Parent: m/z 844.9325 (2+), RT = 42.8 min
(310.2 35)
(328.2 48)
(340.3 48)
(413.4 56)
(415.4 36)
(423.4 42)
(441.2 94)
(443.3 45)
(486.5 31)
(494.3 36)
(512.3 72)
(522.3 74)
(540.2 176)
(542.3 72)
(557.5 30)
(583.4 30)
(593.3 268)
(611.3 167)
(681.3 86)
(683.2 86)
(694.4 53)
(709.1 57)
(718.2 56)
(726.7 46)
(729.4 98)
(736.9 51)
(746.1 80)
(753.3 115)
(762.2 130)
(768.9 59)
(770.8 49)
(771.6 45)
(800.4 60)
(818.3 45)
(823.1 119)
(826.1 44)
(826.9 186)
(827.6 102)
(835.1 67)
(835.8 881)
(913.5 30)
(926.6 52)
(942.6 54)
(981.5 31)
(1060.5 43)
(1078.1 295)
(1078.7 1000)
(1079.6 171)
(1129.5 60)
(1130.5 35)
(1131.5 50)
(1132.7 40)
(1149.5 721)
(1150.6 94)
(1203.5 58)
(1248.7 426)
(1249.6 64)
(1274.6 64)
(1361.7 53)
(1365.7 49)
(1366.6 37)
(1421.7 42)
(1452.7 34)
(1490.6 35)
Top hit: TPEIVAPESAHAAFDK[Label:13C(6)]
Confidence: very strong, 99%
Mods: a heavy SILAC label on K16
Formula: C69[13C]6H115N19O25
Calculated monoisotopic mass: 1687.8513 Da
Intensity explained: 66%
Protein: Sphingosine-1-phosphate lyase 1 (Sgpl1, Q8R0X7)
Residues: 232-247
Residues the ladder does not order: T1-E3, E8-A10, H11-A12, D15-K16
Peak annotations:
mz,ion
1078.7,y10
835.8,precursor-H2O 2+
1149.5,y11
1248.7,y12
593.3,b6-H2O
540.2,b5
1079.6,y10 M+1
611.3,b6
441.2,b4
1150.6,y11 M+1
681.3,y13 2+
522.3,b5-H2O
512.3,a5
1274.6,b13
1249.6,y12 M+1
1203.5,b12
413.4,a4
1361.7,y13
694.4,y6
1131.5,y11-H2O
328.2,b3
1060.5,y10-H2O
1421.7,b14
310.2,b3-H2O
981.5,y9
583.4,a6

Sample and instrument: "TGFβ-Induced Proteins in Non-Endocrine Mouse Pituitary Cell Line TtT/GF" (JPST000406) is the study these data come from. Sample source (organism): Mus musculus. Conditions of this sample: strain: TtT/GF; material: cultured cells; silac mix: vehicle (light) and SB431542 TGFβ receptor I inhibitor (heavy); fraction: fraction 4. Digestion: trypsin. The instrument used was LTQ Orbitrap. Fragment tolerance: 0.5 m/z.